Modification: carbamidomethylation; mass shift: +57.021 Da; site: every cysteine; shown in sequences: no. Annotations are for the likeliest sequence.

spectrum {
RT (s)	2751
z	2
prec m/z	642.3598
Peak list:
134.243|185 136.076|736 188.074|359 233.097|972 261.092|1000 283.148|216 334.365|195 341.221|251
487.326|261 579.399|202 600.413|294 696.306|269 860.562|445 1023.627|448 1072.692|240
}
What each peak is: 487.326 (y(4)) | 600.413 (y(5) +L) | 860.562 (y(7) +FL) | 1023.627 (y(8) +Y) | 261.092 (b(2) +ME) | 233.097 (a(2)) | 341.221 (int(LLN)) | 136.076 (imm Y)
Peptide call: MEYFLLNLLK
Posterior probability: 0.90
Modifications: none; Error: +4.3 ppm; Share of listed intensity explained: 73%; Backbone bonds with an ion: 4 of 9; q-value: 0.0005

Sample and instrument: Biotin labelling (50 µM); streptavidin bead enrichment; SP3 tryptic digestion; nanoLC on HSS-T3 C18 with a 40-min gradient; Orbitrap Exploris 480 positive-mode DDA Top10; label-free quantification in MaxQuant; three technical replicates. Conditions of this sample: organism: Plasmodium falciparum; strain: NF54; extract: streptavidin pull-down of biotinylated proteins; method: nanoLC-MS/MS Orbitrap Exploris 480 DDA positive mode. Digest: trypsin. Fragmentation by HCD.